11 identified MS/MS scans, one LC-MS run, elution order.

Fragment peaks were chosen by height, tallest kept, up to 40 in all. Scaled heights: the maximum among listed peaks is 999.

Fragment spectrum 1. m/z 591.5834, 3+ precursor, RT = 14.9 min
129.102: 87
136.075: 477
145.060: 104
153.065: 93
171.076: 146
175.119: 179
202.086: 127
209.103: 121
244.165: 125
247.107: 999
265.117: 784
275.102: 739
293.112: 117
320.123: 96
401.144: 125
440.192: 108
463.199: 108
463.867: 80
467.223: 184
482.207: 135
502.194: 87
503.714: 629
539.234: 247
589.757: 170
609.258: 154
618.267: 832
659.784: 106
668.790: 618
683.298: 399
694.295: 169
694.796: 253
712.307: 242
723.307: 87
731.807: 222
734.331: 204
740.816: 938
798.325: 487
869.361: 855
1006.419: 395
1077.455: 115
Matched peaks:
175.119 y1
467.223 y3
683.298 y5
798.325 y6
869.361 y7
1006.419 y8
503.714 y8(2+)
1077.455 y9
539.234 y9(2+)
589.757 y10(2+)
618.267 y11(2+)
668.790 y12(2+)
712.307 y13(2+)
740.816 y14(2+)
293.112 b2
609.258 y11-18(2+)
659.784 y12-18(2+)
731.807 y14-18(2+)
275.102 b2-18
265.117 a2
145.060 internal-GS
209.103 internal-AH
136.075 imm Y
Top candidate: EYGSTGTAHADSEYER (99%)
Calculated mass: 1771.7285 Da; Share of listed intensity explained: 75%

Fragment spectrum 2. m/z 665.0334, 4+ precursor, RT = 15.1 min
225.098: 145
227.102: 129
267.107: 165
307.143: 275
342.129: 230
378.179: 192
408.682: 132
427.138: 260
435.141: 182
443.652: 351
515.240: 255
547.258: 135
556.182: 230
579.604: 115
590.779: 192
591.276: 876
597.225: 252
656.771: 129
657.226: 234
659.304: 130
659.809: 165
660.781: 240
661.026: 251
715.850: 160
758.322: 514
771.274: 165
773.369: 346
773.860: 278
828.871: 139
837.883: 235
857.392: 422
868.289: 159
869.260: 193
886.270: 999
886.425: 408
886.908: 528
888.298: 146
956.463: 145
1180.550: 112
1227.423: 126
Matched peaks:
307.143 y2
378.179 y3
515.240 y4
758.322 y6
857.392 y7
956.463 y8
547.258 y9(2+)
1180.550 y10
590.779 y10(2+)
659.304 y11(2+)
715.850 y12(2+)
773.369 y13(2+)
837.883 y14(2+)
591.276 y15(3+)
427.138 b3
556.182 b4
657.226 b5
771.274 b6
443.652 b7(2+)
1227.423 b10
828.871 y14-18(2+)
868.289 b7-18
435.141 b7-17(2+)
660.781 p-17(4+)
225.098 internal-HS
227.102 internal-PE
267.107 internal-EH
342.129 internal-DPE
659.809 y11(2+) isotope
661.026 p-17(4+) isotope
Top candidate: C[Carbamidomethyl]EHETNDPEDLHSHVVNEHAC[Carbamidomethyl]K (99%)
Calculated mass: 2656.1031 Da; Share of listed intensity explained: 69%

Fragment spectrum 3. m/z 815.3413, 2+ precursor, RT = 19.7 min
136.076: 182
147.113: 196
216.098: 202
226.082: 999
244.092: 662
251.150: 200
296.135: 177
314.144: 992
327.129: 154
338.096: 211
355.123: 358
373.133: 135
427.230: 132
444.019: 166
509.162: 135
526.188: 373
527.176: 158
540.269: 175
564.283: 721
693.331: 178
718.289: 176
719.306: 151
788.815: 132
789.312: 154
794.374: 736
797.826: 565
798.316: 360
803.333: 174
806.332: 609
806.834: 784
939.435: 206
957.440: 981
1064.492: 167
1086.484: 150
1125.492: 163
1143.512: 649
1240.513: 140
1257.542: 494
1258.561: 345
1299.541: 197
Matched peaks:
314.144 y3
427.230 y4
564.283 y5
693.331 y6
794.374 y7
957.440 y8
1086.484 y9
1143.512 y10
1257.542 y11
244.092 b2
373.133 b3
296.135 y3-18
939.435 y8-18
1125.492 y10-18
1240.513 y11-17
226.082 b2-18
355.123 b3-18
526.188 b5-18
527.176 b5-17
718.289 b12-18(2+)
216.098 a2
806.332 p-18(2+)
806.834 p-17(2+)
251.150 internal-HL
136.076 imm Y
Top candidate: Q[Deamidated]NENGEYTEHLHSA (99%)
Calculated mass: 1628.6703 Da; Share of listed intensity explained: 76%

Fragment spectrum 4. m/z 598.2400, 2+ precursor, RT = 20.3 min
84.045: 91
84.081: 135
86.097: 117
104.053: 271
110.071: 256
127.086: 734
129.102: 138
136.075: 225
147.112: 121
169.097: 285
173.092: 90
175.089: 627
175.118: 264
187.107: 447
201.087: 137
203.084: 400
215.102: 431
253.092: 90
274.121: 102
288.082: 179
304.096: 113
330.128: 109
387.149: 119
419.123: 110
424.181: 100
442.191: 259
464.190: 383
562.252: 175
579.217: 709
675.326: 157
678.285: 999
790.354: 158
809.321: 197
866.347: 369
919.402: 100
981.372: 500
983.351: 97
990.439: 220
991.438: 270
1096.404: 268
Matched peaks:
175.118 y1
464.190 y3
579.217 y4
678.285 y5
809.321 y6
866.347 y7
981.372 y8
1096.404 y9
215.102 b2
330.128 b3
387.149 b4
187.107 a2
288.082 internal-DDG
304.096 internal-DGM
419.123 internal-DDGM
84.045 imm E-18
104.053 imm M
Top candidate: VDDGMVDC[Carbamidomethyl]ER (99%)
Calculated mass: 1194.4645 Da; Share of listed intensity explained: 53%
Further peaks fit a co-eluting peptide: AMAEDLGDQDK (2+), giving y1 147.112, b2 203.084, b3 274.121, y6 675.326, y7 790.354, y8 919.402, y9 990.439

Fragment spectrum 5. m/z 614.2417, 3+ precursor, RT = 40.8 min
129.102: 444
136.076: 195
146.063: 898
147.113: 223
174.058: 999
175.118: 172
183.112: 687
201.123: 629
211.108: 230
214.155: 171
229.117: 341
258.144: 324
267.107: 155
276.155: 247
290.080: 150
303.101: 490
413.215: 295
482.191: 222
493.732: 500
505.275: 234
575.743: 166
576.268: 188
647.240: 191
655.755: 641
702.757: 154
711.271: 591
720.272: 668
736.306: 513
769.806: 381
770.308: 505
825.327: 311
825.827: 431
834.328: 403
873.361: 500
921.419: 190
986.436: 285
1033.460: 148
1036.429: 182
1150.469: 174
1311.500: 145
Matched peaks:
147.113 y1
276.155 y2
413.215 y3
576.268 y4
736.306 y5
873.361 y6
1036.429 y7
1150.469 y8
575.743 y8(2+)
655.755 y9(2+)
720.272 y10(2+)
769.806 y11(2+)
834.328 y12(2+)
174.058 b1
303.101 b2
129.102 y1-18
258.144 y2-18
647.240 y9-17(2+)
711.271 y10-18(2+)
825.327 y12-18(2+)
825.827 y12-17(2+)
146.063 a1
201.123 internal-EV-28
211.108 internal-EV-18
229.117 internal-EV
267.107 internal-HE
290.080 internal-EC[Carbamidomethyl]
136.076 imm Y
770.308 y11(2+) isotope
Top candidate: [Acetyl]-MEVEC[Carbamidomethyl]NYHC[Carbamidomethyl]YHEK (99%)
Calculated mass: 1839.7015 Da; Share of listed intensity explained: 80%

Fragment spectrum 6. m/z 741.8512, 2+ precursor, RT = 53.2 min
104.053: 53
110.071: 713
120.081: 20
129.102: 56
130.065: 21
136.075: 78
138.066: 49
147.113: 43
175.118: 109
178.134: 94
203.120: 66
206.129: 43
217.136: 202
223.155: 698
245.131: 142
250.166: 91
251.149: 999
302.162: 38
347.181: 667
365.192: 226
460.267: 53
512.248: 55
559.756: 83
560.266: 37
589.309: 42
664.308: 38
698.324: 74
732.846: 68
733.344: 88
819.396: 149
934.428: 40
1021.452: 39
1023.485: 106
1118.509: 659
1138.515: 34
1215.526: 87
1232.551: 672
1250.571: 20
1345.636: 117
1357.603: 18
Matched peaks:
175.118 y1
460.267 y3
589.309 y4
819.396 y6
934.428 y7
1021.452 y8
1118.509 y9
559.756 y9(2+)
1232.551 y10
1345.636 y11
251.149 b2
365.192 b3
664.308 b6
1215.526 y10-17
347.181 b3-18
223.155 a2
732.846 p-18(2+)
733.344 p-17(2+)
110.071 imm H
Top candidate: HLNPSDTEEWVR (99%)
Calculated mass: 1481.6899 Da; Share of listed intensity explained: 81%

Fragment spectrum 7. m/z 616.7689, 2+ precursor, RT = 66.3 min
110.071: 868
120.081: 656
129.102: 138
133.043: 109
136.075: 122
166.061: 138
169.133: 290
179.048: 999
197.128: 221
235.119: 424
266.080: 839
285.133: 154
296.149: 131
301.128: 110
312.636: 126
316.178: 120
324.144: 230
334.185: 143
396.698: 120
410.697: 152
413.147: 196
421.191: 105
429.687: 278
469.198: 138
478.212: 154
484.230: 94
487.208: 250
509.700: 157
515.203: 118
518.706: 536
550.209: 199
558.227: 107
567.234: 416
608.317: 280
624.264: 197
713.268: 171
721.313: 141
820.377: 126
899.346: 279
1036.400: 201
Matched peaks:
179.048 y1
266.080 y2
413.147 y3
550.209 y4
713.268 y5
899.346 y6
1036.400 y7
518.706 y7(2+)
567.234 y8(2+)
197.128 b2
334.185 b3
410.697 b6(2+)
484.230 b7(2+)
509.700 y7-18(2+)
558.227 y8-18(2+)
316.178 b3-18
169.133 a2
235.119 internal-PH
285.133 internal-HF
296.149 internal-HW-28
301.128 internal-YH
324.144 internal-HW
487.208 internal-HWY
624.264 internal-HWYH
721.313 internal-PHWYH
110.071 imm H
120.081 imm F
133.043 imm C(cam)
136.075 imm Y
Top candidate: VPHWYHFSC[Carbamidomethyl] (99%)
Calculated mass: 1231.5233 Da; Share of listed intensity explained: 83%

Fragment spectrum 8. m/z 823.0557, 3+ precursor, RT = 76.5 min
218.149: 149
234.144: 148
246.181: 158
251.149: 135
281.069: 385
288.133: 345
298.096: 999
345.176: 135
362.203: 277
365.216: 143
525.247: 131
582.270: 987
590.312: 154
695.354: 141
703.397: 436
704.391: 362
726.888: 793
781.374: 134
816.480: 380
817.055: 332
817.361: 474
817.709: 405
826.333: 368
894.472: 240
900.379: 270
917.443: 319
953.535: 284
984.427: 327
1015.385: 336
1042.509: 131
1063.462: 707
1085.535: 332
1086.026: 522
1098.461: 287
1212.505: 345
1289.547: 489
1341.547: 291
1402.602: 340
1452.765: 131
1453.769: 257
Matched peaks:
234.144 y2
362.203 y3
590.312 y5
703.397 y6
816.480 y7
953.535 y8
1452.765 y13
726.888 y13(2+)
1085.535 y20(2+)
298.096 b2
1015.385 b9
826.333 b15(2+)
345.176 y3-17
817.055 p-18(3+)
Top candidate: C[Carbamidomethyl]HSSEGNKDPSSDLHLLLDQSK (90%)
Calculated mass: 2466.1445 Da; Share of listed intensity explained: 38%

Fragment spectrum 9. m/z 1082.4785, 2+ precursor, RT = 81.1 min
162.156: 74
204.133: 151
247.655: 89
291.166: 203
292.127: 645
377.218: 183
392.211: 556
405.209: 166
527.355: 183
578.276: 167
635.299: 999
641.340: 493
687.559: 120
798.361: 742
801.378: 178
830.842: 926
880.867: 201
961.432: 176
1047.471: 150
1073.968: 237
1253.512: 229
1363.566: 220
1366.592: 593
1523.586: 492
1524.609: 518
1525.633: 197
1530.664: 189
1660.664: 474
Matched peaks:
204.133 y2
291.166 y3
392.211 y4
578.276 y6
635.299 y7
798.361 y8
1363.566 y12
1523.586 y13
1660.664 y14
830.842 y14(2+)
292.127 b3
405.209 b4
641.340 b6
801.378 b7
1253.512 b10
1366.592 b11
377.218 a4
1073.968 p-17(2+)
Top candidate: AYGLVHC[Carbamidomethyl]C[Carbamidomethyl]YEIYGGETSGK (99%)
Calculated mass: 2162.9401 Da; Share of listed intensity explained: 80%

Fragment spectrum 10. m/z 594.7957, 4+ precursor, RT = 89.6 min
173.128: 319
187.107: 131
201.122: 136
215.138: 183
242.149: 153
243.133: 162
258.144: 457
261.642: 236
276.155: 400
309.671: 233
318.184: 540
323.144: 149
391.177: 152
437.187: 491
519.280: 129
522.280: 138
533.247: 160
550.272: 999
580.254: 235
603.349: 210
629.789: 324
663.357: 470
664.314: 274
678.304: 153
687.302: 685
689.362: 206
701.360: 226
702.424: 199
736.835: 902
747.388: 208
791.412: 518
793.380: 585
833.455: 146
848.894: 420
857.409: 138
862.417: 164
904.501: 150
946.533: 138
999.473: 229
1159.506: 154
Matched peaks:
276.155 y2
391.177 y3
519.280 y4
747.388 y6
862.417 y7
999.473 y8
1159.506 y9
580.254 y9(2+)
629.789 y10(2+)
687.302 y11(2+)
736.835 y12(2+)
793.380 y13(2+)
857.409 y14(2+)
323.144 b3
437.187 b4
550.272 b5
663.357 b6
791.412 b7
904.501 b8
258.144 y2-18
678.304 y11-18(2+)
848.894 y14-17(2+)
533.247 b5-17
522.280 a5
242.149 internal-LQ
Top candidate: ANHNILQIVDVC[Carbamidomethyl]HDVEKDEK (99%)
Calculated mass: 2375.1540 Da; Share of listed intensity explained: 72%

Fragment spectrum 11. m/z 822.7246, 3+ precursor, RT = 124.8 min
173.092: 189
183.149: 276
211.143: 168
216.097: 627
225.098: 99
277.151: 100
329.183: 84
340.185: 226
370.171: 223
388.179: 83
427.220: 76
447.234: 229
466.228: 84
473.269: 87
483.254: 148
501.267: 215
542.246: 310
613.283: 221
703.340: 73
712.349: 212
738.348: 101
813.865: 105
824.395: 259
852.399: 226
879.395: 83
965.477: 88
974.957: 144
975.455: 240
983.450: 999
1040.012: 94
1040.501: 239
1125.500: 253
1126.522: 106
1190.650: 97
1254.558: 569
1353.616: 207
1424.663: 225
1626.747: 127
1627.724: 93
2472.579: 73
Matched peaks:
447.234 y3
738.348 y5
852.399 y6
965.477 y7
483.254 y7(2+)
1125.500 y8
1254.558 y9
1353.616 y10
1424.663 y11
1626.747 y13
813.865 y13(2+)
983.450 y16(2+)
1040.012 y17(2+)
173.092 b2
388.179 b4
501.267 b5
974.957 y16-17(2+)
370.171 b4-18
473.269 a5
183.149 internal-LP-28
211.143 internal-LP
216.097 internal-SQ
329.183 internal-SQL
340.185 internal-PLE
427.220 internal-PLES
542.246 internal-PLESD
613.283 internal-PLESDA
975.455 y16-17(2+) isotope
Top candidate: ATSQLPLESDAVEC[Carbamidomethyl]LNYQHYK (99%)
Calculated mass: 2465.1533 Da; Share of listed intensity explained: 81%

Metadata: Sample: Homo sapiens. Method development for a DNA pull-down combined with on-bead digestion and dimethyl labeling or label-free LC-MS/MS quantification to identify transcription factors binding specific DNA motifs. Pull-down conditions (digestion, detergent, extract and DNA amounts) are optimised with an SP1 motif, then applied to GATA1, RUNX1 and SP1 motifs in K562 cells, primary foreskin fibroblasts and PBMCs, alongside deep nuclear proteomes of K562 and PBMCs. Recorded for this sample: strain: K562; treatment: none (nuclear proteome); extract: nuclear extract, FASP digest; method: label-free, SAX fractionation; fraction: SAX pH 5. Frag. method: HCD.